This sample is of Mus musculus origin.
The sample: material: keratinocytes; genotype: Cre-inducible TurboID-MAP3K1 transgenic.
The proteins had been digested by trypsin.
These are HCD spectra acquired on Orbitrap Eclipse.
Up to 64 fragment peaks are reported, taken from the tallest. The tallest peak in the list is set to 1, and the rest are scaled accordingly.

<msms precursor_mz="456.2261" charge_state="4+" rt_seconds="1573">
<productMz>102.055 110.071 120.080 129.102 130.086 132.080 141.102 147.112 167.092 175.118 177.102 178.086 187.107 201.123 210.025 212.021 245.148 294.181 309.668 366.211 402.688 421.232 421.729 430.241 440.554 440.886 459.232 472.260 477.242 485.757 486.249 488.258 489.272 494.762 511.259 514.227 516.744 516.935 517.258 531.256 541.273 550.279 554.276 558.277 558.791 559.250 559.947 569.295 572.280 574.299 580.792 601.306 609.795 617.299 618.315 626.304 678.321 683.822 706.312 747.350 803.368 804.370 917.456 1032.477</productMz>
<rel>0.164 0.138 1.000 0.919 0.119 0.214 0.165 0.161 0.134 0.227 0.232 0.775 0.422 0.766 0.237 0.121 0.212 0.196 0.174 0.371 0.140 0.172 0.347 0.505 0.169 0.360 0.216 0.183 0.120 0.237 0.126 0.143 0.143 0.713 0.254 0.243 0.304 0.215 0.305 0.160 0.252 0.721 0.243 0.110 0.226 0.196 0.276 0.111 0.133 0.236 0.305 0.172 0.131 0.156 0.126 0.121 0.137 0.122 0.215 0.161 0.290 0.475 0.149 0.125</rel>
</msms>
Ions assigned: 120.080 is F immonium; 550.279 is y9-NH3++; 494.762 is y8++; 430.241 is y7++; 366.211 is y6++; 421.729 is y7-NH3++; 559.947 is y13+++; 485.757 is y8-H2O++; 175.118 is y1+; 558.791 is y9++; 516.935 is y12+++; 706.312 is b5+; 245.148 is y4++; 559.250 is b4+; 472.260 is y4-NH3+; 309.668 is y5++; 601.306 is y5-NH3+; 421.232 is y7-H2O++; 102.055 is E immonium; 531.256 is a4+; 678.321 is a5+; 486.249 is y8-NH3++
Best hit: (+57.02)-SEREFQEQLESARR, 40%; SE(+57.02)REFQEQLESARR, 25%; SERE(+57.02)FQEQLESARR, 25%
The doubt is over which residue is modified.
Protein: Methylcrotonoyl-CoA carboxylase subunit alpha, mitochondrial (Mccc1, Q99MR8); Taxon: Mus musculus